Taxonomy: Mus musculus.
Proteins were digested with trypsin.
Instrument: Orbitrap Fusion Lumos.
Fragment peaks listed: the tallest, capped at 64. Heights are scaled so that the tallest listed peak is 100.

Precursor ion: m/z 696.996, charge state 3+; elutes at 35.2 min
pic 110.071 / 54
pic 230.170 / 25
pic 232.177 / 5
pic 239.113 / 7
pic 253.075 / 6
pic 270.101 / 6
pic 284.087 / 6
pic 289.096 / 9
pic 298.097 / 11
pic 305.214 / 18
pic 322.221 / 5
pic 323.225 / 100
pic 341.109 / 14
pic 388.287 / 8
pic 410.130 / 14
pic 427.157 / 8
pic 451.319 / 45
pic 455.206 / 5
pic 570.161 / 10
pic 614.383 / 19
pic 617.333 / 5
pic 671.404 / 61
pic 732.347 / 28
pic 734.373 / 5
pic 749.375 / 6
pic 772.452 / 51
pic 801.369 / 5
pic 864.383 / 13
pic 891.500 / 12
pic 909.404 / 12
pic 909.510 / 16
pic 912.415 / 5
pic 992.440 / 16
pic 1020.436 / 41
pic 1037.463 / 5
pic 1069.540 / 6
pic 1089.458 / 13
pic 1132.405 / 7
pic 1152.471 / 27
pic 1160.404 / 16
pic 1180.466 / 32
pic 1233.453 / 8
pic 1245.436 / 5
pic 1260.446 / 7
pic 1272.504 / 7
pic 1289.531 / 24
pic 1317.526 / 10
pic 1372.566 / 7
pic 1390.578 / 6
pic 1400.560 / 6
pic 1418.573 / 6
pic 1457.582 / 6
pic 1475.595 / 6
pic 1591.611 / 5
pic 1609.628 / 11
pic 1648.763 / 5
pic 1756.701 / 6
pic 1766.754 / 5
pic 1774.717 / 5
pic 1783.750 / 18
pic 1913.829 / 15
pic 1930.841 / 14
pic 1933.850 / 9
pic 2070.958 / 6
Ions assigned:
  451.32 y1
  614.38 y2
  671.40 y3
  772.45 y4
  909.51 y5
  1069.54 y6
  749.38 b5
  909.40 b6
  1020.44 b7
  1180.47 b8
  1317.53 b9
  1418.57 b10
  1475.60 b11
  891.50 y5-H2O
  732.35 b5-NH3
  1400.56 b10-H2O
  1457.58 b11-H2O
  992.44 a7
  1152.47 a8
  1289.53 a9
  1390.58 a10
  239.11 internal HT
  270.10 internal C[+57.0215]H-CO
  298.10 internal C[+57.0215]H
  110.07 H immonium
  305.21 cleaved tag
Best candidate: [+304.2071]-QGDGSC[+57.0215]Q[-17.0265]C[+57.0215]HTGYK[+304.2071]
Conf.: 0.90
Not ruled out: none found
Modified residues: a TMTpro tag on the N-terminus, carbamidomethylation on C6, ammonia loss on Q7, carbamidomethylation on C8 and a TMTpro tag on K13
Elemental formula: C74[13C]14H135N21[15N]4O29S2
Calculated mass: 2087.9650 Da
Intensity explained: 56%
Backbone bonds with an ion: 8 of 12
Organism: Mus musculus
Precursor neutral mass: 2087.966 Da
Residues the ladder does not order: Q1-S5